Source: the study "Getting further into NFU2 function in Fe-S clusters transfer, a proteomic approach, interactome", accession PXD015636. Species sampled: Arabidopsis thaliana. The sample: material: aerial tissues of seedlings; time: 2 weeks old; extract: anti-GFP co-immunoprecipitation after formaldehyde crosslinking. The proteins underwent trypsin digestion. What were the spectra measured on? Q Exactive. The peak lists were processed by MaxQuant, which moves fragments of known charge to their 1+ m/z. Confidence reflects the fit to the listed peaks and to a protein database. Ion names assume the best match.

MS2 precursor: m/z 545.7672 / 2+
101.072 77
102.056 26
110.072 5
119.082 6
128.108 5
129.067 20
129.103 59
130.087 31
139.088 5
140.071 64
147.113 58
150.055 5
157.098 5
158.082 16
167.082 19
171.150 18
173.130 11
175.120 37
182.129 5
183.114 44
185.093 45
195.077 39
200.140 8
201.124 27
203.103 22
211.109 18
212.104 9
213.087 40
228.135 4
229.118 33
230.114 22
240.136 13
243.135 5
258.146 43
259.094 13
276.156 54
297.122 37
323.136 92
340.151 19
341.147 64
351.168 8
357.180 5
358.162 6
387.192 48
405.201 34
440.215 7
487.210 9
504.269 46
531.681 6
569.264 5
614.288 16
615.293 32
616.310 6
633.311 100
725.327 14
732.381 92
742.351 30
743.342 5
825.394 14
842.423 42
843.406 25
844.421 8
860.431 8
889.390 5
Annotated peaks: [(147.11, "y1 +K"), (276.16, "y2 +E"), (405.20, "y3 +E"), (504.27, "y4 +V"), (633.31, "y5 +E"), (732.38, "y6 +V"), (860.43, "y7 +Q"), (129.10, "y1-18"), (130.09, "y1-17"), (258.15, "y2-18"), (387.19, "y3-18"), (615.29, "y5-18"), (842.42, "y7-18"), (843.41, "y7-17"), (213.09, "b2-18"), (341.15, "b3-18"), (440.22, "b4-18"), (569.26, "b5-18"), (102.06, "a1"), (203.10, "a2"), (200.14, "internal QV-28"), (201.12, "internal VE-28"), (211.11, "internal VE-18"), (212.10, "internal TQ-18"), (228.14, "internal QV"), (229.12, "internal VE"), (230.11, "internal TQ"), (259.09, "internal EE"), (340.15, "internal EVE-18"), (357.18, "internal QVE"), (358.16, "internal EVE"), (101.07, "Q immonium")]
Sequence: ETQVEVEEK
Confidence: 99%
Formula: C45H75N11O20; Calculated monoisotopic mass: 1089.5190 Da; Backbone bonds with an ion: 7 of 8